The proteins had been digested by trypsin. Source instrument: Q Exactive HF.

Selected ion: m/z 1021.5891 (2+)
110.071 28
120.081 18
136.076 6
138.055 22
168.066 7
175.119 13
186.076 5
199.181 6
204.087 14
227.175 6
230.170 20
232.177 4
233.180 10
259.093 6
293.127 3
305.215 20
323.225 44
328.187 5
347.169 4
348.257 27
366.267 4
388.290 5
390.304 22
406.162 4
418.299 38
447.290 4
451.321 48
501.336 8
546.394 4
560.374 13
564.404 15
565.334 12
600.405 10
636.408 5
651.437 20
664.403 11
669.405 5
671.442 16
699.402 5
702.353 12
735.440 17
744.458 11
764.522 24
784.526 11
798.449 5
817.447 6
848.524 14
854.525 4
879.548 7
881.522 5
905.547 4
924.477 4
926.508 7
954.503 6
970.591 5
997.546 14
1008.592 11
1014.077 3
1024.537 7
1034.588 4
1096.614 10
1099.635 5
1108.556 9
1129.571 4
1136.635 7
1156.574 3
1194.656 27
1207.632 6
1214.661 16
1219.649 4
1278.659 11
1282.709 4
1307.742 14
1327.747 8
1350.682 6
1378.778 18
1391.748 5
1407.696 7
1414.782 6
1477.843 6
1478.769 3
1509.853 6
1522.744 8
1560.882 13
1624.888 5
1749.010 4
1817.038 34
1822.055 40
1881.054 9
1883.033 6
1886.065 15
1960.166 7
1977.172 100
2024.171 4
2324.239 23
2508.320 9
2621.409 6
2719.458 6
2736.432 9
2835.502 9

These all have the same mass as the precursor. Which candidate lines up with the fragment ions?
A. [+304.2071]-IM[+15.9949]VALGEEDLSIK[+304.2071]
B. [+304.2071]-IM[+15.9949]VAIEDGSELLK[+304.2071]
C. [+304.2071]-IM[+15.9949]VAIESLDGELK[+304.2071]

A: [+304.2071]-IM[+15.9949]VALGEEDLSIK[+304.2071]. Counting the matched b and y ions gives 21 for A, 13 for B and 13 for C.

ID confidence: confident
Assigned peaks: cleaved tag 305.215 | a1 390.304 | b1 418.299 | y1 451.321 | b2-CH4SO 501.336 | y2-H2O 546.394 | y2 564.404 | b2 565.334 | b3-CH4SO 600.405 | a3 636.408 | y3 651.437 | b3 664.403 | b4-CH4SO 671.442 | b4 735.440 | y4 764.522 | b5-CH4SO 784.526 | b5 848.524 | y5 879.548 | b6 905.547 | b7-CH4SO 970.591 | y6 1008.592 | b7 1034.588 | b8-CH4SO 1099.635 | y8 1194.656 | b9-CH4SO 1214.661 | b9 1278.659 | y9 1307.742 | b10-CH4SO 1327.747 | y10 1378.778 | b10 1391.748 | b11-CH4SO 1414.782 | y11 1477.843 | b11 1478.769 | y12-CH4SO 1560.882 | y12 1624.888